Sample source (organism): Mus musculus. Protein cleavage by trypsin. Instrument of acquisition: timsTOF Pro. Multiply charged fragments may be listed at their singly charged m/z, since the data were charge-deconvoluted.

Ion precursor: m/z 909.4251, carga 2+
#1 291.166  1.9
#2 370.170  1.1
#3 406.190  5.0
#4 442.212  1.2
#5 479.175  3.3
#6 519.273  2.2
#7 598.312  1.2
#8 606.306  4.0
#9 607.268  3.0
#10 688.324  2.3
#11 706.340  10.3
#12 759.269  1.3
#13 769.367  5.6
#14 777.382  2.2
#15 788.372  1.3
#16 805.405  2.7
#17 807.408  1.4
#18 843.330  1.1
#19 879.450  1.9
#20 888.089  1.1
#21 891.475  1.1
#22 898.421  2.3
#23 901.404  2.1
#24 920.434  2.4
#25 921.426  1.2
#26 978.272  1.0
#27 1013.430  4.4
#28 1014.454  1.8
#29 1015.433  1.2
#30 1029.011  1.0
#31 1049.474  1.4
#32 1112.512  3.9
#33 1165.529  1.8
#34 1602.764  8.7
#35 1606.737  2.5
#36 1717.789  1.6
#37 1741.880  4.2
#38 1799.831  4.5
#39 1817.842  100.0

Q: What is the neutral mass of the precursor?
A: 1816.836 Da = 2 × (m/z − 1.00728).

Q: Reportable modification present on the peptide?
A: Yes. Modification list: deamidation on N13.

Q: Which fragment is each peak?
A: y3 291.166 | y4 406.190 | y5 519.273 | y6 606.306 | y7 769.367 | y8 898.421 | y9 1013.430 | y10 1112.512 | b4 479.175 | b5 607.268 | b6 706.340 | b7 805.405 | b8 920.434 | b9 1049.474 | b6-H2O 688.324 | b7-NH3 788.372 | precursor 1817.842

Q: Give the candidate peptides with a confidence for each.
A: TDFDKVVDEYSLN(+0.98)SGK
Reliability: 98%
Close rivals: none

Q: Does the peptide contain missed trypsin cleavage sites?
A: n = 1; after K5.

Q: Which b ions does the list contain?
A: b4, b5, b6, b7, b8 and b9.